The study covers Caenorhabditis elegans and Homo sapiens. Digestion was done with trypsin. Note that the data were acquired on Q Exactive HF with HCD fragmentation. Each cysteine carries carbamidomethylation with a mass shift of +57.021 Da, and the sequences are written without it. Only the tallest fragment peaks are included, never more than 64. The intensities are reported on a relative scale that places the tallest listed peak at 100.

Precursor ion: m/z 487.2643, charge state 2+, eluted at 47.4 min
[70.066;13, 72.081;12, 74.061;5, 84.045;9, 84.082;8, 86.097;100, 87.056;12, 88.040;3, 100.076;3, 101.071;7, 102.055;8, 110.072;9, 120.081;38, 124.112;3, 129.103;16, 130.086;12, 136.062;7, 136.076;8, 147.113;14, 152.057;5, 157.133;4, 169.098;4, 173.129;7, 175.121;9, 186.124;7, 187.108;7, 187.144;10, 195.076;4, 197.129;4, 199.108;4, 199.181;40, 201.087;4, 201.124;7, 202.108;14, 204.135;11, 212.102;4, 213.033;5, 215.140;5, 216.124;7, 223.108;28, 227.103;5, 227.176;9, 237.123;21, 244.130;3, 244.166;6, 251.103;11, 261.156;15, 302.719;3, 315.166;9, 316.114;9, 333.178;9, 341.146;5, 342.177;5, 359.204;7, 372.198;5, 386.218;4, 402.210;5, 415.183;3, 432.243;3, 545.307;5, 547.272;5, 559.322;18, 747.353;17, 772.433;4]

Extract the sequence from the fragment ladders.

A neutral mass of 972.514 Da follows from the precursor at m/z 487.2643 with charge 2+.

Here is the y series, read from the C-terminus and starting from water plus a proton (19.018):
y1 147.113: +128.095 = K
y2 204.135: +57.022 = G
y3 333.178: +129.043 = perhaps E
y4 432.243: +99.065 = V
y5 547.272: +115.029 = D
y7 747.353: +200.081 = a gap consistent with A + E
From the last y ion to the intact peptide (MH+): 226.17 = perhaps L/I + L/I

From these steps alone: <gap 226.17><gap 200.081>DV<gap 129.043>GK.

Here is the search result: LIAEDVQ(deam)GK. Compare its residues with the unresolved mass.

LI accounts for the 226.17 gap (calc. 226.168).
AE accounts for the 200.081 gap (calc. 200.080).
Q(deam) accounts for the 129.043 gap (calc. 129.043).
The peptide's calculated mass is 972.513 Da.

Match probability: 99%
Annotation:
immonium V: 72.08
immonium E-H2O: 84.05
immonium K-NH3: 84.08
immonium L/I: 86.10
immonium D: 88.04
immonium E: 102.06
y1-H2O: 129.10
y1-NH3: 130.09
y1: 147.11
y2-H2O: 186.12
y2-NH3: 187.11
a2: 199.18
y2: 204.14
b2: 227.18
y3-H2O: 315.17
internal-AED: 316.11
y3: 333.18
internal-AEDV: 415.18
y4: 432.24
y5: 547.27
y7: 747.35